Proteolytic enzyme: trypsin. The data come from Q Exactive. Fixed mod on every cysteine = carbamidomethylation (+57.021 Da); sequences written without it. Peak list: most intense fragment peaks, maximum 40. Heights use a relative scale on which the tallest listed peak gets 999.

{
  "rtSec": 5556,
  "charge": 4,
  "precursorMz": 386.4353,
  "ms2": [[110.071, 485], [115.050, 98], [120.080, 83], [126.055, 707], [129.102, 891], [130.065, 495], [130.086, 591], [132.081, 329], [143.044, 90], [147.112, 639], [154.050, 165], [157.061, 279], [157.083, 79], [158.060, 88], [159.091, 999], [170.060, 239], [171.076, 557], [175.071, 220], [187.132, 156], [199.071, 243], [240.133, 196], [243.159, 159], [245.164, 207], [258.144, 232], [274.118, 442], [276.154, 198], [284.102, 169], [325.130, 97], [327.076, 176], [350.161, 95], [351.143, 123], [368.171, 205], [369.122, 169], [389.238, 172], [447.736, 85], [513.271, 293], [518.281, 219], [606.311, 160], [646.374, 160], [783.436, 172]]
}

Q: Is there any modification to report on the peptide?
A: The answer is no.

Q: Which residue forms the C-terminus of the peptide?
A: Lysine, written K.

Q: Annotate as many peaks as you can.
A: 147.112 [y1 +K]; 276.154 [y2 +E]; 389.238 [y3 +L]; 518.281 [y4 +E]; 646.374 [y5 +K]; 783.436 [y6 +H]; 513.271 [y8^2 +NQ]; 606.311 [y9^2 +W]; 129.102 [y1-H2O]; 130.086 [y1-NH3]; 258.144 [y2-H2O]; 447.736 [y7-NH3^2]; 199.071 [b2-H2O]; 110.071 [imm. H]; 159.091 [imm. W]

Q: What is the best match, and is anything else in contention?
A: ESDWNQHKELEK (99%)

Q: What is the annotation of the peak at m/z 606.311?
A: m/z 606.311 corresponds to y9^2, i.e. the last 9 residues (WNQHKELEK), charge 2+.

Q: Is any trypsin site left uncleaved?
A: n = 1; after K8.

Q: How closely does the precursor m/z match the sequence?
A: Expected m/z 386.4350; deviation +0.7 ppm.